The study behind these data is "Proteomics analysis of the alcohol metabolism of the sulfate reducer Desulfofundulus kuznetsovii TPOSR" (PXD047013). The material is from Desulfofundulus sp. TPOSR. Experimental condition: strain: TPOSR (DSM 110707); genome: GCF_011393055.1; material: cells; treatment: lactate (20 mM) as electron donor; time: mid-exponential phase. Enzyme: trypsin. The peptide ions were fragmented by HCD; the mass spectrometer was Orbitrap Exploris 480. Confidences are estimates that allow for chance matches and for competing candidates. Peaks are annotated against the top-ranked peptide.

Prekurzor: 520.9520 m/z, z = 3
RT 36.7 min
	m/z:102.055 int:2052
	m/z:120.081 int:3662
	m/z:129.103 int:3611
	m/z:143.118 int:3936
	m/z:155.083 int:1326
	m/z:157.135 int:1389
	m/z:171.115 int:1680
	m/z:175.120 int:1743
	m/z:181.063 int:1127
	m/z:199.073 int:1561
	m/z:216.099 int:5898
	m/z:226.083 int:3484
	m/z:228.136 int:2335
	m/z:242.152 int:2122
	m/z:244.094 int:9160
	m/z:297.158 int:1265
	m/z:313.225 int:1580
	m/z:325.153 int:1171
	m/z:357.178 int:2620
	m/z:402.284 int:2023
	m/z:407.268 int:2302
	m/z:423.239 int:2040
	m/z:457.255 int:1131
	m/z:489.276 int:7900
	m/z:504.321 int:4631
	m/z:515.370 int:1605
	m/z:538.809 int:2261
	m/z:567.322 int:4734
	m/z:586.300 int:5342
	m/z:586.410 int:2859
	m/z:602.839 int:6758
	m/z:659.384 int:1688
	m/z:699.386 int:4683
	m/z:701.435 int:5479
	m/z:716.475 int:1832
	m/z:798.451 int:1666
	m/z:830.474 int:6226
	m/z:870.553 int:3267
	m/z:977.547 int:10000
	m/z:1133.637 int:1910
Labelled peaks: y1 +R 175.120, y3 +KV 402.284, y4 +L 515.370, y5 +A 586.410, y6 +D 701.435, y7 +E 830.474, y8 +F 977.547, y8^2+ 489.276, y9^2+ +V 538.809, y10 +G 1133.637, y10^2+ 567.322, y11^2+ +A 602.839, y12^2+ +L 659.384, b2 +NE 244.094, b3 +L 357.178, b2-H2O 226.083, a2 216.099, int(LAG) 242.152, int(ALK) 313.225, imm E 102.055, imm F 120.081
Proposed peptides:
#1 NELAGVFEDALKVR | 0.99
Modified residues: none
Calculated mass: 1559.8308 Da
Error: +2.2 ppm
Bond coverage: 11 of 13
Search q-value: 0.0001
From protein: UPF0235 protein SAMN02745219_00670 (SAMN02745219_00670, A0A1M6CG85)
Residues: 24-37
Order not shown by the fragments: N1-E2, K12-V13
Apparently also in the isolation window: AVGPLVPFLK [z=2] - b2 171.115, b3 228.136, y3 407.268, y4 504.321, y6 716.475, y8 870.553